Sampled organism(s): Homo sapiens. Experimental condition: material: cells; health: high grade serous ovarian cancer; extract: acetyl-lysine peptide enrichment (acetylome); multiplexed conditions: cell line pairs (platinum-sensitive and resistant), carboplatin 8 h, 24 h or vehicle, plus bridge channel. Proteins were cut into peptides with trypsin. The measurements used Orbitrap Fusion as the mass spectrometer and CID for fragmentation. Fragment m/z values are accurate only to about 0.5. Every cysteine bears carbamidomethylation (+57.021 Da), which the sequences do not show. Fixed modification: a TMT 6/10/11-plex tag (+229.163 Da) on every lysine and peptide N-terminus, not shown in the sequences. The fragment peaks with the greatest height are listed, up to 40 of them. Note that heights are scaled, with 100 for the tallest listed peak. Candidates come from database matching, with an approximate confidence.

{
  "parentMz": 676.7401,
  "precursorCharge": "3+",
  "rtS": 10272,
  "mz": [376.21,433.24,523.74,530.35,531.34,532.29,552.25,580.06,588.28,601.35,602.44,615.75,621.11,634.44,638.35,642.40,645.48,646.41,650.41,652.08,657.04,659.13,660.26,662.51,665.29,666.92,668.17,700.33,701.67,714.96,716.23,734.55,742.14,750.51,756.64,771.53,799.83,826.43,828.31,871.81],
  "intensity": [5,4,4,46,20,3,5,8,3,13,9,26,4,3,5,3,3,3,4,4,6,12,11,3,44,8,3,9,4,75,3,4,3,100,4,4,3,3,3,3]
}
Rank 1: TAWSALWLAVVAPGK
Confidence: 90%
Molecular formula: C92[13C]8H156N20[15N]2O22
Intensity explained: 35%
Bonds covered: 7 of 14
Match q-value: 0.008
From protein: SUN domain-containing protein 1 (SUN1, O94901)
Location: 240-254
Species: Homo sapiens
Ion assignments: 376.21 [y1], 433.24 [y2], 530.35 [y3], 601.35 [y4], 700.33 [y5], 588.28 [b3], 615.75 [b9 2+], 665.29 [b10 2+], 531.34 [y3 iso1]